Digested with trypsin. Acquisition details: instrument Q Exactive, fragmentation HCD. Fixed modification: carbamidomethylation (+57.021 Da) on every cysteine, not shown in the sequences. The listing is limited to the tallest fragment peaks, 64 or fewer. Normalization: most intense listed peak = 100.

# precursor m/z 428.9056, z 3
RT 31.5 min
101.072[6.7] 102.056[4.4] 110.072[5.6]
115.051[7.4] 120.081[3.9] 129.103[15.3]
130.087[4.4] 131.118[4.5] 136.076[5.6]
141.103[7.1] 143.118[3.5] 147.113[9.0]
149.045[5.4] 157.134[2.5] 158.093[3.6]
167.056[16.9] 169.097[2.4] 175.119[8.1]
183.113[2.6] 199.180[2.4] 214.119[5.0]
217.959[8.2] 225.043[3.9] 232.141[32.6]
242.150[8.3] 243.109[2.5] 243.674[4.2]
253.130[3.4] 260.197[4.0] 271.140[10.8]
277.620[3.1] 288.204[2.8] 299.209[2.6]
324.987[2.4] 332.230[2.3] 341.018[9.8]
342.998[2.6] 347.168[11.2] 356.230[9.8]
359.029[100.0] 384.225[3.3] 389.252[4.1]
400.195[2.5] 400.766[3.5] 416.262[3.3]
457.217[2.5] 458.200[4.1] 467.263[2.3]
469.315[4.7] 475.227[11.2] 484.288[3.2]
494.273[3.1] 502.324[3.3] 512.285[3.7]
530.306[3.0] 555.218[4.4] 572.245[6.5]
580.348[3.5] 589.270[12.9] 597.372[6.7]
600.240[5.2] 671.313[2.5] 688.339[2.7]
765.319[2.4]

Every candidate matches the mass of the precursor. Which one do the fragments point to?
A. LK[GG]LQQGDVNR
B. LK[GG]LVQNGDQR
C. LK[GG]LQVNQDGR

C - LK[GG]LQVNQDGR. b and y ions with a match: 5 for A, 5 for B and 9 for C.

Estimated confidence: 0.99
Explained peaks: 101.072 imm(Q), 158.093 y1-NH3, 175.119 y1, 232.141 y2, 347.168 y3, 356.230 b2, 457.217 y4-H2O, 458.200 y4-NH3, 469.315 b3, 475.227 y4, 484.288 int K[GG]LQ, 572.245 y5-NH3, 580.348 b4-NH3, 589.270 y5, 597.372 b4, 671.313 y6-NH3, 688.339 y6